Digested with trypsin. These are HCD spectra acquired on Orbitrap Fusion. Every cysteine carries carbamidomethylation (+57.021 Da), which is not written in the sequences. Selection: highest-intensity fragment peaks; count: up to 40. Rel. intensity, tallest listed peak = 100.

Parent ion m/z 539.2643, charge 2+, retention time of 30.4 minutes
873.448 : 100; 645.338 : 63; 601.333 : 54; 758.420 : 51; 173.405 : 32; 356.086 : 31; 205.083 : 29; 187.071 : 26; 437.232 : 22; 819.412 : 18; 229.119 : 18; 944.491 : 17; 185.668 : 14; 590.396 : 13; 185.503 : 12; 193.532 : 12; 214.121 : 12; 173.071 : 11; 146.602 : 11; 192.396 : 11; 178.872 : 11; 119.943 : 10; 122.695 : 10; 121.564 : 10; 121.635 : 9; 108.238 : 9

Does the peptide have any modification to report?
None to report.

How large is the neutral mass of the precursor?
1076.514 Da, which is the difference m/z − 1.00728 multiplied by 2.

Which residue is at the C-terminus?
D (aspartate).

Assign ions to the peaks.
ion	m/z
y2 +AD	205.083
b5	645.338
b6 +L	758.420
b7 +D	873.448
b7^2	437.232
b8 +A	944.491
y2-H2O	187.071
LD internal	229.119

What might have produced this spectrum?
#1 YRDPILDAD (confidence 98%)

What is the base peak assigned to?
Ion: b7. m/z: 873.448. Corresponds to the first 7 residues (YRDPILD), charge 1+.